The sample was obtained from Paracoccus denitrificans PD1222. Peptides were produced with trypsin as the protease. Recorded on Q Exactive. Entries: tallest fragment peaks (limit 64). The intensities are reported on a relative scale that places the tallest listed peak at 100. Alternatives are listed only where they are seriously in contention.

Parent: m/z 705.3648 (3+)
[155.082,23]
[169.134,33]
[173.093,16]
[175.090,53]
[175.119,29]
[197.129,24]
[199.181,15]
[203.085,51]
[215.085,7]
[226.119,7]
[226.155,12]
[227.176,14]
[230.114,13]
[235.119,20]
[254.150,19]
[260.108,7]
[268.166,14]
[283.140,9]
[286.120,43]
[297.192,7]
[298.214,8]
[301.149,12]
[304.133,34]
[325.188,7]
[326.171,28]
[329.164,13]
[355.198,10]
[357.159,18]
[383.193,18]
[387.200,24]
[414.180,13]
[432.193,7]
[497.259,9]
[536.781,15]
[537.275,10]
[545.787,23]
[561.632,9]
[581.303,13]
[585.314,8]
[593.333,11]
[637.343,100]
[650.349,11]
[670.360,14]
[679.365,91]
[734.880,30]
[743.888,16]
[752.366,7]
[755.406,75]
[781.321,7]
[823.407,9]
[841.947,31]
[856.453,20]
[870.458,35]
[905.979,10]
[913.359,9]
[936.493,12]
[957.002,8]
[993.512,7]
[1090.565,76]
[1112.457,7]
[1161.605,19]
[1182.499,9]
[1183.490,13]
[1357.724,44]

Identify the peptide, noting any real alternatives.
  AMTAGPVEPVAPHTPATVPDR: 99%

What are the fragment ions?
mz,ion
175.119,y1
387.200,y3
755.406,y7
856.453,y8
993.512,y9
497.259,y9^2
1090.565,y10
545.787,y10^2
1161.605,y11
581.303,y11^2
1357.724,y13
679.365,y13^2
743.888,y14^2
841.947,y16^2
870.458,y17^2
905.979,y18^2
203.085,b2
304.133,b3
432.193,b5
536.781,y10-H2O^2
537.275,y10-NH3^2
670.360,y13-H2O^2
734.880,y14-H2O^2
286.120,b3-H2O
357.159,b4-H2O
414.180,b5-H2O
175.090,a2
155.082,int(GP)
169.134,int(PV-CO)
173.093,int(TA)
197.129,int(PV)
226.119,int(AGP)
230.114,int(TAG)
235.119,int(PH)
254.150,int(GPV)
268.166,int(PVA)
325.188,int(AGPV)
326.171,int(PVE)
383.193,int(GPVE)
593.333,int(PVEPVA)

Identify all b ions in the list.
b2, b3 and b5.

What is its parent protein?
Uncharacterized protein (Pden_0255, A1AYM5), residues 50 to 70.

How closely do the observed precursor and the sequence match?
m/z (calc) = 705.3615; error = +4.7 ppm.

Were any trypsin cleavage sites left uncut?
Missed sites: 0.